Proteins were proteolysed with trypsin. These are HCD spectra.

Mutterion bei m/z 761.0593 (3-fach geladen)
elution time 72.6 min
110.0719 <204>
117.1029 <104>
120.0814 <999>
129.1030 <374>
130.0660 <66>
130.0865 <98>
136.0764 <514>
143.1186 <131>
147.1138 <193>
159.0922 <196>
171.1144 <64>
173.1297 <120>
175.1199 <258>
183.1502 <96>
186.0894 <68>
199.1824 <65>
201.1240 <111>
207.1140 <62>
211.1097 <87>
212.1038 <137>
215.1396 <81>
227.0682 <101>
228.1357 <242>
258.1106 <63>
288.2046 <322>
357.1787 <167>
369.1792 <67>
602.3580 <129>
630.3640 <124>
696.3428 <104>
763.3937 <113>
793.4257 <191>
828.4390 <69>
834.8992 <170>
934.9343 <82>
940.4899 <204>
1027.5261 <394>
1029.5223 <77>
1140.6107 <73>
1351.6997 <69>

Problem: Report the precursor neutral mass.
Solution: Neutral mass: 2280.156 Da; formula: (m/z − 1.00728) × 3.

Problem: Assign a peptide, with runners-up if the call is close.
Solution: VQELAGQFGPNLSFYNIDLR
Match confidence: very strong
Other possibilities: nothing close

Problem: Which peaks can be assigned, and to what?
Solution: 120.0814 -> imm. F, 136.0764 -> imm. Y, 173.1297 -> internal-LS-CO, 175.1199 -> y1, 186.0894 -> internal-GQ, 201.1240 -> internal-LS, 211.1097 -> b2-NH3, 212.1038 -> internal-PN, 228.1357 -> b2, 258.1106 -> internal-QE, 288.2046 -> y2, 357.1787 -> b3, 630.3640 -> y5, 793.4257 -> y6, 940.4899 -> y7, 1027.5261 -> b10, 1140.6107 -> y9, 1351.6997 -> y11

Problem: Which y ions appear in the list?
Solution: y1, y2, y5, y6, y7, y9 and y11.

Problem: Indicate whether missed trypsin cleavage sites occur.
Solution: Missed sites: 0.

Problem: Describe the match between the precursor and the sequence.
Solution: The mass error is +1.0 ppm, as the calculated m/z is 761.0586.